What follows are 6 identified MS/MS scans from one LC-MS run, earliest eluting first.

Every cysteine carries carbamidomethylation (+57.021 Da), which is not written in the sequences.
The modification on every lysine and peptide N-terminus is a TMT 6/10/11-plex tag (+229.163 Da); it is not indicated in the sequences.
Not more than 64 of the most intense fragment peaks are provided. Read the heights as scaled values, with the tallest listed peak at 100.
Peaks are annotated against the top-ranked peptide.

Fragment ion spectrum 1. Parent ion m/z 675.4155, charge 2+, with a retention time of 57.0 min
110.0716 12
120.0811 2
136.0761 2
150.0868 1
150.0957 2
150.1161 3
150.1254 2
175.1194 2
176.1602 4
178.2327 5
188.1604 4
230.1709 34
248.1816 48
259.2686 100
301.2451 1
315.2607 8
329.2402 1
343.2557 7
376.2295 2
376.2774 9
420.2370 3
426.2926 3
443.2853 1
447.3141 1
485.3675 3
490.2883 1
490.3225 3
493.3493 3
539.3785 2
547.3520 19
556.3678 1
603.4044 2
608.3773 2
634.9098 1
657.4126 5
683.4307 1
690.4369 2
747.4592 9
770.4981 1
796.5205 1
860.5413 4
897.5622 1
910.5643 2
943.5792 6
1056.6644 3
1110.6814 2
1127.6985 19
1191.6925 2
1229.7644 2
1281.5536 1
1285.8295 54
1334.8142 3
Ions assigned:
230.1709 → tag ion
376.2774 → y1
747.4592 → y5
315.2607 → a1
343.2557 → b1
943.5792 → y7-CH4SO
860.5413 → y6
426.2926 → b2-CH4SO
490.3225 → y2
690.4369 → y4
603.4044 → y3
539.3785 → b3-CH4SO
910.5643 → b7-CH4SO
796.5205 → b6-CH4SO
683.4307 → b5-CH4SO
490.2883 → b2
Assignment: LM[+15.9949]IGSINK 0.90
Share of listed intensity explained: 23%
Cleavages seen: 7 of 7
Protein's organism: Bacillus subtilis

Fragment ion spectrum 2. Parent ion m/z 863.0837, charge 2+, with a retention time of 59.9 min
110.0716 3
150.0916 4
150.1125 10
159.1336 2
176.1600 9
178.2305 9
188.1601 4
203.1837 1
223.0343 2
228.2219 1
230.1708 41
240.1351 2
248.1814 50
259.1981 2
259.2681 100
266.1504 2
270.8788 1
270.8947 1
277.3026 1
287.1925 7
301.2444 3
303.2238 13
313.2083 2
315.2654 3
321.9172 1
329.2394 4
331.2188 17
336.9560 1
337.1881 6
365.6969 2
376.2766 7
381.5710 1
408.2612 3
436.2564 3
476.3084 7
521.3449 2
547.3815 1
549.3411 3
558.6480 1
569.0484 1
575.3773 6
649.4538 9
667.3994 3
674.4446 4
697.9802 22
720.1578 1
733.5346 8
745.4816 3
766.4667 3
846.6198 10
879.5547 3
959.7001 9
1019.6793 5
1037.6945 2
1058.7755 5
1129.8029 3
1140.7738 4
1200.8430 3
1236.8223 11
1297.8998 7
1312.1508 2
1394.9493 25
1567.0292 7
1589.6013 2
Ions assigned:
230.1708 → tag ion
1394.9493 → y9
697.9802 → y9++
331.2188 → b1
303.2238 → a1
846.6198 → y3
649.4538 → y8++
959.7001 → y4
733.5346 → y2
1297.8998 → y8
376.2766 → y1
337.1881 → internal PPAA
1058.7755 → y5
549.3411 → internal PPAAVL
1200.8430 → y7
1129.8029 → y6
436.2564 → internal PPAAV
667.3994 → b5
766.4667 → b6
879.5547 → b7
266.1504 → internal PPA
240.1351 → internal PAA
Assignment: TPPAAVLLKK 0.99
Share of listed intensity explained: 41%
Cleavages seen: 9 of 9
Protein's organism: Bacillus subtilis

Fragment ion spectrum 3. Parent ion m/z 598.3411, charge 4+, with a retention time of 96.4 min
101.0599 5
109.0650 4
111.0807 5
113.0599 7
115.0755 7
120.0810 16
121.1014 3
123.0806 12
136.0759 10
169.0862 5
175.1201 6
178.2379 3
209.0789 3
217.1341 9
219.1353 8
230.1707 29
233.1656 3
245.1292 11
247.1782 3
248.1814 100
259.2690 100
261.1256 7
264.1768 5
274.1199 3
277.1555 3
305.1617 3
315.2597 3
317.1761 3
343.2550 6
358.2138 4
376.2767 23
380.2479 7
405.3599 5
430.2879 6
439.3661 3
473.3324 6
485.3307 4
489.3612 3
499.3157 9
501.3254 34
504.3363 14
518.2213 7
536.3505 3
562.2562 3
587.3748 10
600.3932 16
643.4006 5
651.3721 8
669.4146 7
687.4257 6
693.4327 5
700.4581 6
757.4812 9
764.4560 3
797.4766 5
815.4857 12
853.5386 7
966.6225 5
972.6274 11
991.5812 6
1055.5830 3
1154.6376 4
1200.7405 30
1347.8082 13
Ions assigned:
501.3254 → b3
230.1707 → tag ion
376.2767 → y1
600.3932 → b4
120.0810 → F immonium
504.3363 → y2
815.4857 → b6
587.3748 → y3-CH4SO
136.0759 → Y immonium
651.3721 → y3
669.4146 → b5-H2O
430.2879 → b2
473.3324 → a3
700.4581 → y4-CH4SO
991.5812 → y7-CH4SO
687.4257 → b5
343.2550 → b1
797.4766 → b6-H2O
358.2138 → internal PFL
1154.6376 → y8-CH4SO
764.4560 → y4
315.2597 → a1
1055.5830 → y7
Assignment: LSAVSQPFLYGSFLM[+15.9949]QK 0.90
Share of listed intensity explained: 35%
Cleavages seen: 11 of 16
Protein's organism: Bacillus subtilis

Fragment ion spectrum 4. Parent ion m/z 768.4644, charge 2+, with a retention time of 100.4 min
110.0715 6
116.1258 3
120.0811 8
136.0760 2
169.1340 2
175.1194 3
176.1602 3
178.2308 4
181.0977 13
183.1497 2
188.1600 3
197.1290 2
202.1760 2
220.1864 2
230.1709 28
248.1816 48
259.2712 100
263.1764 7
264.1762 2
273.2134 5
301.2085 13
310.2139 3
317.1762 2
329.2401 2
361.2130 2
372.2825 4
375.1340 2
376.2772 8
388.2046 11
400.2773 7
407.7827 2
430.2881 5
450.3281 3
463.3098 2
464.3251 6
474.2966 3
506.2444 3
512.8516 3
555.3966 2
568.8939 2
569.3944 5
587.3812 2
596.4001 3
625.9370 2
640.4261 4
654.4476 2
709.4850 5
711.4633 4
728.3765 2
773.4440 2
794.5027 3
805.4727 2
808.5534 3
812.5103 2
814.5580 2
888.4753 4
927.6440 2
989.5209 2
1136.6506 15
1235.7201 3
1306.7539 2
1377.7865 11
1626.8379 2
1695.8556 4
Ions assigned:
230.1709 → tag ion
1136.6506 → y10
301.2085 → b1
120.0811 → F immonium
400.2773 → b2
709.4850 → b5
273.2134 → a1
372.2825 → a2
175.1194 → y1
808.5534 → b6
1235.7201 → y11
596.4001 → b4
728.3765 → y6
Assignment: AVPVLVFAFTSR 0.99
Share of listed intensity explained: 24%
Cleavages seen: 6 of 11
Protein's organism: Bacillus subtilis

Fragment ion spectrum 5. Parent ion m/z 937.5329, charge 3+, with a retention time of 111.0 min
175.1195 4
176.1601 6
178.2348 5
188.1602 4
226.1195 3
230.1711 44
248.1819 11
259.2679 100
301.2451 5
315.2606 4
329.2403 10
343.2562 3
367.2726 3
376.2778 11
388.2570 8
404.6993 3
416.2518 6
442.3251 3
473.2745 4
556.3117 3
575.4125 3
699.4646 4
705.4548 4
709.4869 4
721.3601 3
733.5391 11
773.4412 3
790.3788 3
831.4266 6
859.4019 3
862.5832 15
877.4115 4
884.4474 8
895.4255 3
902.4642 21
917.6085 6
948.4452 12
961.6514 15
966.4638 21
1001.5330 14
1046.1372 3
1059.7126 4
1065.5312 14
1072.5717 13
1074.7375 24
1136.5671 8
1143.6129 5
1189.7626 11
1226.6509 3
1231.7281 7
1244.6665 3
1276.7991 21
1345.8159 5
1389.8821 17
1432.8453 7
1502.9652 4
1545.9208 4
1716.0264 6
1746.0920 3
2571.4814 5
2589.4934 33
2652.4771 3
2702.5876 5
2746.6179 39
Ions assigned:
230.1711 → tag ion
1074.7375 → y5
1276.7991 → y7
966.4638 → b7
902.4642 → b7-CH4SO
1389.8821 → y8
862.5832 → y3
961.6514 → y4
1001.5330 → b8-CH4SO
1065.5312 → b8
1072.5717 → b9-CH4SO
948.4452 → b7-H2O
733.5391 → y2
376.2778 → y1
1189.7626 → y6
388.2570 → a1
1136.5671 → b9
416.2518 → b1
831.4266 → b6-CH4SO
1143.6129 → b10-CH4SO
877.4115 → b6-H2O
1502.9652 → y9
473.2745 → b2
699.4646 → internal LVEK
895.4255 → b6
556.3117 → b3-CH4SO
367.2726 → y2++
790.3788 → b5-H2O
721.3601 → b4
1746.0920 → y12
Assignment: WGM[+15.9949]TSSAVAATLLSDLVEKK 0.99
Share of listed intensity explained: 51%
Cleavages seen: 16 of 19
Protein's organism: Bacillus subtilis

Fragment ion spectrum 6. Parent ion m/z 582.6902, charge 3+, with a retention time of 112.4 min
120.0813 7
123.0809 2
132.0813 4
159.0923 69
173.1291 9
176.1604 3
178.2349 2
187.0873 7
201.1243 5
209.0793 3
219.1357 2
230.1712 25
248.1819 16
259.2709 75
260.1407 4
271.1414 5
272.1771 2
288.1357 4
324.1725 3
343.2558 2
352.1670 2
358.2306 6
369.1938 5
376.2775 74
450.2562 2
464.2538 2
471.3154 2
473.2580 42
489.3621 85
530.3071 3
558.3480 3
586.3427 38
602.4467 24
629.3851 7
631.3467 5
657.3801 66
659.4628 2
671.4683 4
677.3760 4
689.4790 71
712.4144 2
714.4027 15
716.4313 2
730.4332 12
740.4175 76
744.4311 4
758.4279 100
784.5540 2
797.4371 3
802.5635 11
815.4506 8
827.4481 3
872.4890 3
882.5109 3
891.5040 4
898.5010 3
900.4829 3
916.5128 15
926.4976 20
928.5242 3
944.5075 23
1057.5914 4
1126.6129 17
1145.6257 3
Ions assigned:
758.4279 → b5
489.3621 → y2
740.4175 → b5-H2O
376.2775 → y1
689.4790 → y4
159.0923 → W immonium
657.3801 → b4
473.2580 → b2
586.3427 → b3
230.1712 → tag ion
602.4467 → y3
944.5075 → b6
926.4976 → b6-H2O
1126.6129 → b8-H2O
916.5128 → a6
730.4332 → a5
802.5635 → y5
173.1291 → internal LS-CO
629.3851 → a4
358.2306 → b1
201.1243 → internal LS
1057.5914 → b7
260.1407 → internal TW-CO
288.1357 → internal TW
671.4683 → y4-H2O
558.3480 → a3
784.5540 → y5-H2O
Assignment: QDLATWLSLLK 0.99
Share of listed intensity explained: 79%
Cleavages seen: 10 of 10
Protein's organism: Bacillus subtilis

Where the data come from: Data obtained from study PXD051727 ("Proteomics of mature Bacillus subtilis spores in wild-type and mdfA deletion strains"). The sample originates from Bacillus subtilis PY79. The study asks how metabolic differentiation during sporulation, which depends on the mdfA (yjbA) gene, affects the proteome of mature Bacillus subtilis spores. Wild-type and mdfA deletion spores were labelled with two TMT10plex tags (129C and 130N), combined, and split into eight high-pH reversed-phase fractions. The sample: strain: PY79; material: mature spores; extract: high pH reversed-phase peptide fraction; fraction: 8. Enzymatic digestion was performed using trypsin. The mass spectrometer was Orbitrap Fusion.